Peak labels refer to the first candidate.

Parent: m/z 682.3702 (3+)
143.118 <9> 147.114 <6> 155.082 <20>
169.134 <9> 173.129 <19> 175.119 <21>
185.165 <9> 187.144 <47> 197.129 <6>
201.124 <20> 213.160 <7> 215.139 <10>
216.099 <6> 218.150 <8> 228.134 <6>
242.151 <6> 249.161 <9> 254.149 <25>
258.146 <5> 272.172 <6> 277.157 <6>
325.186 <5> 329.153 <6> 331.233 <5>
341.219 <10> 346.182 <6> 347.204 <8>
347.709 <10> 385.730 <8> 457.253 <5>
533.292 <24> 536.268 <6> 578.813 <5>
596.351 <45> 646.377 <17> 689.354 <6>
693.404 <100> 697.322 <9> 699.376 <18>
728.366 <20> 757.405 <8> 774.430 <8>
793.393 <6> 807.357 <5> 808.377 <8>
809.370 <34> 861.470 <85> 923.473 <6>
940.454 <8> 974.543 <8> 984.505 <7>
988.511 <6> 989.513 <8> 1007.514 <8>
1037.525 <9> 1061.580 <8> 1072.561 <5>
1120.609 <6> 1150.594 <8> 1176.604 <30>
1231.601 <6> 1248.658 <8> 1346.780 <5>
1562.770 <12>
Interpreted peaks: y8 at 861.470; y11 at 1176.604; y5 at 533.292; y2-NH3 at 201.124; b6 at 699.376; y6 at 646.377; y2 at 218.150; y7 at 774.430; y10 at 1061.580; y9 at 974.543; y7-NH3 at 757.405; b9 at 984.505; y1 at 147.114; b5-NH3++ at 277.157; b3 at 329.153; b10++ at 536.268; y5-H2O++ at 258.146; b4 at 457.253; y3 at 331.233
Ranked matches:
  RGDKIEVADSISQISDLAK [very strong]
Formula: C86H149N25O32 | Intensity explained: 32% | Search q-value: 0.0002 | Order not fixed by the main ion series: R1-D3, I5-E6, V7-A8, S15-D16

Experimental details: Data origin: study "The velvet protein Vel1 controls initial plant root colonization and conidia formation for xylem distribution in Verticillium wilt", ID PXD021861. Sample: Verticillium dahliae JR2. Experimental condition: strain: JR2; material: mycelium; medium: potato dextrose medium; time: 72 h growth; extract: GFP-Trap affinity pull-down. Protein cleavage by trypsin. The measurements were made on Q Exactive HF. These are deconvoluted peaks, so an ion of higher charge, the precursor included, can appear at its 1+ m/z.